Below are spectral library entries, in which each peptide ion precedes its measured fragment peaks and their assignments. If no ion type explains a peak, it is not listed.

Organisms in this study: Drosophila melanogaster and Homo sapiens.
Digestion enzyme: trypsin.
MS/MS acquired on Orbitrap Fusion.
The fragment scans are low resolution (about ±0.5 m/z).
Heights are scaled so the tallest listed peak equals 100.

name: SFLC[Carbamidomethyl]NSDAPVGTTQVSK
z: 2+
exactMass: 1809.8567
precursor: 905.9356
msms:
- {mz: 129.04, intensity: 3.64, ann: "y1-H2O"}
- {mz: 147.10, intensity: 4.43, ann: "y1"}
- {mz: 207.14, intensity: 20.28, ann: "a2"}
- {mz: 234.18, intensity: 22.42, ann: "y2"}
- {mz: 235.09, intensity: 42.04, ann: "b2"}
- {mz: 330.12, intensity: 3.93, ann: "b3-H2O"}
- {mz: 333.14, intensity: 9.91, ann: "y3"}
- {mz: 348.14, intensity: 19.06, ann: "b3"}
- {mz: 444.16, intensity: 3.60, ann: "y4-NH3"}
- {mz: 461.11, intensity: 8.20, ann: "y4"}
- {mz: 480.16, intensity: 3.52, ann: "a4"}
- {mz: 508.12, intensity: 5.08, ann: "b4"}
- {mz: 562.19, intensity: 13.37, ann: "y5"}
- {mz: 563.19, intensity: 3.39, ann: "y5 isotope"}
- {mz: 605.10, intensity: 3.53, ann: "b5-NH3"}
- {mz: 622.16, intensity: 3.61, ann: "b5"}
- {mz: 663.22, intensity: 5.77, ann: "y6"}
- {mz: 692.17, intensity: 4.52, ann: "b6-NH3"}
- {mz: 709.17, intensity: 3.73, ann: "b6"}
- {mz: 720.26, intensity: 39.01, ann: "y7"}
- {mz: 721.27, intensity: 10.63, ann: "y7 isotope"}
- {mz: 732.42, intensity: 3.83, ann: "y14 2+"}
- {mz: 789.01, intensity: 7.17, ann: "y15 2+"}
- {mz: 807.15, intensity: 3.46, ann: "b7-NH3"}
- {mz: 819.34, intensity: 4.91, ann: "y8"}
- {mz: 878.16, intensity: 7.23, ann: "b8-NH3"}
- {mz: 895.17, intensity: 4.25, ann: "b8"}
- {mz: 898.32, intensity: 5.02, ann: "y9-H2O"}
- {mz: 916.34, intensity: 100.00, ann: "y9"}
- {mz: 917.34, intensity: 34.67, ann: "y9 isotope"}
- {mz: 987.35, intensity: 30.35, ann: "y10"}
- {mz: 988.34, intensity: 12.63, ann: "y10 isotope"}
- {mz: 1102.41, intensity: 19.48, ann: "y11"}
- {mz: 1103.40, intensity: 8.53, ann: "y11 isotope"}
- {mz: 1189.42, intensity: 15.70, ann: "y12"}
- {mz: 1190.39, intensity: 6.99, ann: "y12 isotope"}
- {mz: 1303.49, intensity: 5.98, ann: "y13"}
P(correct): 99%